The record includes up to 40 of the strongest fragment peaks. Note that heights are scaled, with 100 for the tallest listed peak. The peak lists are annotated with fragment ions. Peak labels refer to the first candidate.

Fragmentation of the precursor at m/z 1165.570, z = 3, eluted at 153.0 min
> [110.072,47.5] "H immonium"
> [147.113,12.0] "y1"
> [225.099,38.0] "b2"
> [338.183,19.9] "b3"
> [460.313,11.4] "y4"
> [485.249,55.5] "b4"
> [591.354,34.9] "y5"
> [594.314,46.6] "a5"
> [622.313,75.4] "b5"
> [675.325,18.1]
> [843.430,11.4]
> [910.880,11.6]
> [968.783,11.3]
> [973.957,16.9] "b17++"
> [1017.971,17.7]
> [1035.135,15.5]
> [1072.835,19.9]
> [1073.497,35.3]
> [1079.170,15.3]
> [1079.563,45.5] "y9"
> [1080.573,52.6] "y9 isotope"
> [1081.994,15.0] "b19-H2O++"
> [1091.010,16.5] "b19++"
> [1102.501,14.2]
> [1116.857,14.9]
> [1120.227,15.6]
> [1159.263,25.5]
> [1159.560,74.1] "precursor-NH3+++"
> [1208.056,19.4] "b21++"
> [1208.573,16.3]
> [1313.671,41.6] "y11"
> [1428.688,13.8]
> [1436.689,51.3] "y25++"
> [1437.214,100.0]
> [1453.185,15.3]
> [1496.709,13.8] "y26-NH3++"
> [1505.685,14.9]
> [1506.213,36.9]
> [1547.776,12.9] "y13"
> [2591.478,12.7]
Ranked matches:
1) HSLFHPEDTGQVFQVSHSFPHPLYDMSLLK with an M+1 precursor - 80%
Neutral mass: 3493.688 Da (M+1 peak)

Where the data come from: The specimen is from Homo sapiens. Sample conditions: material: prostate tissue, formalin-fixed paraffin-embedded; method: Super-SILAC spike-in standard, SAX fractionation, Q Exactive; extract: whole cell protein extract, FASP digest. Enzymatic digestion was performed using trypsin. How were the ions fragmented? By HCD.